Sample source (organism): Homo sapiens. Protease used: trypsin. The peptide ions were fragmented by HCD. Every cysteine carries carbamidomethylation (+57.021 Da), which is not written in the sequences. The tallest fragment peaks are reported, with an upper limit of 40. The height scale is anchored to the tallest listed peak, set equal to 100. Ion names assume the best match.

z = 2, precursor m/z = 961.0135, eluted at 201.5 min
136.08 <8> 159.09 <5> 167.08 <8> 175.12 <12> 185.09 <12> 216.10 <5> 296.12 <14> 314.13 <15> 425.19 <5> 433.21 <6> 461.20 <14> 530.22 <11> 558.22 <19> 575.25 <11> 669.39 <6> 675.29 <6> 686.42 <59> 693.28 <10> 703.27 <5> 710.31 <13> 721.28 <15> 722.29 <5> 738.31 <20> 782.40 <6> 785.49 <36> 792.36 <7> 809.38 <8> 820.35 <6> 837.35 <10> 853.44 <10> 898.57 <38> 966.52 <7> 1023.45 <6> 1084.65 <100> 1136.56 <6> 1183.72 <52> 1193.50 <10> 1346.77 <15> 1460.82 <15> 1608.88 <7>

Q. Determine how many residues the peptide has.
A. It contains 16 residues.

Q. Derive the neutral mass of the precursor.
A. Neutral mass = 2 × (m/z − 1.00728) = 1920.012 Da.

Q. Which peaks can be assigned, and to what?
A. y9 (1084.65), y6 (686.42), y10 (1183.72), y8 (898.57), y7 (785.49), b6 (738.31), b5-NH3 (558.22), y11 (1346.77), y12 (1460.82), b3 (314.13), b6-NH3 (721.28), b4 (461.20), b3-H2O (296.12), a6 (710.31), y1 (175.12), b2 (185.09), b5 (575.25), Imm-Y (136.08), b2-H2O (167.08), y6-NH3 (669.39), a4 (433.21), b8 (1023.45), b7-NH3 (820.35), Imm-W (159.09)

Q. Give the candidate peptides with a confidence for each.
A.
  PSEFNYVWIVPITSIR	secure

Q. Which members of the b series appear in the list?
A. b2, b3, b4, b5, b6 and b8.

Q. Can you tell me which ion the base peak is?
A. Peak at m/z 1084.65, assigned y9: the last 9 residues (WIVPITSIR), charge 1+.

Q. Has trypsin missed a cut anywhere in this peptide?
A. Zero missed sites.

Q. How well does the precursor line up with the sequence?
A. Referenced to the computed m/z of 961.0145, the error is -1.1 ppm.